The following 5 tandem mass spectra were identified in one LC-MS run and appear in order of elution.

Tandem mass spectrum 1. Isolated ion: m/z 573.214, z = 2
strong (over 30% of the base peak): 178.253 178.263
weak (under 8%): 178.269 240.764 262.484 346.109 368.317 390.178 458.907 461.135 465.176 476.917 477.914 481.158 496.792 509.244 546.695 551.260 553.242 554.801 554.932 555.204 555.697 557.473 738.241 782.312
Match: ESM[Oxidation]DNYSHF - probable, 90%
Cleavages seen: 4 of 8 | Precursor neutral mass: 1144.413 Da | Order not fixed by the main ion series: E1-S2, D4-N5, S7-F9
Peak labels: 346.109: b3-H2O, 390.178: y3, 461.135: b4-H2O, 465.176: y7²⁺, 553.242: y4, 738.241: b6-H2O, 782.312: y6

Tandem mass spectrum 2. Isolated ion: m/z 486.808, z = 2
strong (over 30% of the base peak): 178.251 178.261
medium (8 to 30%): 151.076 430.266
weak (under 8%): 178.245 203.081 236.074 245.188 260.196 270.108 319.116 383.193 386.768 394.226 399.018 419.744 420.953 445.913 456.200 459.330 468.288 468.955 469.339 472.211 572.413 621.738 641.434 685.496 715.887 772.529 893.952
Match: AESLIAKKI - probable, 90%
Cleavages seen: 5 of 8 | Precursor neutral mass: 971.601 Da | Order not fixed by the main ion series: A1-E2, A6-K7, K8-I9
Peak labels: 260.196: y2, 270.108: b3-H2O, 383.193: b4-H2O, 386.768: y7²⁺, 459.330: y4, 572.413: y5, 685.496: y6, 772.529: y7

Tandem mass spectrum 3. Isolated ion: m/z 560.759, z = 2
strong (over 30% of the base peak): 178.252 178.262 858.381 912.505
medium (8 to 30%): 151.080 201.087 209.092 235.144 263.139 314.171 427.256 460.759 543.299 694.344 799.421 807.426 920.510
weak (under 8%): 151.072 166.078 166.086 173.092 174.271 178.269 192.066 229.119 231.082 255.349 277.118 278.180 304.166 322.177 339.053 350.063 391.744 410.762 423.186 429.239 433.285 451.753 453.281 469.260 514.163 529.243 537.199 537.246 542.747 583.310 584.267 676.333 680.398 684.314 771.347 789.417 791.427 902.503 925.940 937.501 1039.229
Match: YVSSFYHAF - secure, 99%
Cleavages seen: 5 of 8 | Precursor neutral mass: 1119.503 Da | Order not fixed by the main ion series: Y1-V2, Y6-A8
Peak labels: 166.086: y1, 235.144: a2, 263.139: b2, 322.177: a3, 537.246: y4, 584.267: b5, 684.314: y5, 771.347: y6, 858.381: y7

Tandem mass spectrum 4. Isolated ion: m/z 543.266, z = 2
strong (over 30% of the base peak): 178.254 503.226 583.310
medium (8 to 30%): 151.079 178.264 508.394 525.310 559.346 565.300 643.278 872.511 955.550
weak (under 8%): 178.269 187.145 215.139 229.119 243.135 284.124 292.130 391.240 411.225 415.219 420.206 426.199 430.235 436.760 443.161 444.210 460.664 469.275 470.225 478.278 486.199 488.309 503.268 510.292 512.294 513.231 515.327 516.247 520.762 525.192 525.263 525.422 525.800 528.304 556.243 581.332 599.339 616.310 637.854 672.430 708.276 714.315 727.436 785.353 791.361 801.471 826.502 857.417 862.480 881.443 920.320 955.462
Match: EVPGSIPNSW - secure, 99%
Cleavages seen: 5 of 9 | Precursor neutral mass: 1084.517 Da | Order not fixed by the main ion series: E1-V2, P3-S5, P7-N8
Peak labels: 229.119: b2, 292.130: y2, 470.225: b5, 486.199: y4-NH3, 503.226: y4, 565.300: b6-H2O, 583.310: b6, 616.310: y5, 857.417: y8, 881.443: b9
Probable second peptide in the scan: TLAEIAKVEL (2+, m/z 543.82): 215.139: b2, 415.219: b4, 488.309: y4, 528.304: b5, 559.346: y5, 599.339: b6, 672.430: y6, 727.436: b7, 801.471: y7, 826.502: b8, 872.511: y8, 955.550: b9

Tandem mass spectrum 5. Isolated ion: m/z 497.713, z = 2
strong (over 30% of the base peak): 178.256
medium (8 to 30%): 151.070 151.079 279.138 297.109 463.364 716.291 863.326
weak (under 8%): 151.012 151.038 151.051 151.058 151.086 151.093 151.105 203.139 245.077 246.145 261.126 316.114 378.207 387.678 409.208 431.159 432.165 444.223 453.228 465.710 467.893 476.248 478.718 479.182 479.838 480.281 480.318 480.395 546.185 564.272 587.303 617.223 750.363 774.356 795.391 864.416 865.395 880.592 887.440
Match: DEWDAVM[Oxidation]L - secure, 99%
Cleavages seen: 6 of 7 | Precursor neutral mass: 993.411 Da | Order not fixed by the main ion series: D1-E2
Peak labels: 245.077: b2, 261.126: y2-H2O, 279.138: y2, 378.207: y3, 431.159: b3, 546.185: b4, 564.272: y5, 617.223: b5, 716.291: b6, 863.326: b7

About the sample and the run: The biological material was derived from Homo sapiens. Conditions of this sample: material: brain tumor tissue; clinical group: medulloblastoma; extract: HLA class I immunoprecipitation (W6/32). These are peptides measured without any protease digest. Fragmentation by CID; spectra measured on Orbitrap Fusion Lumos.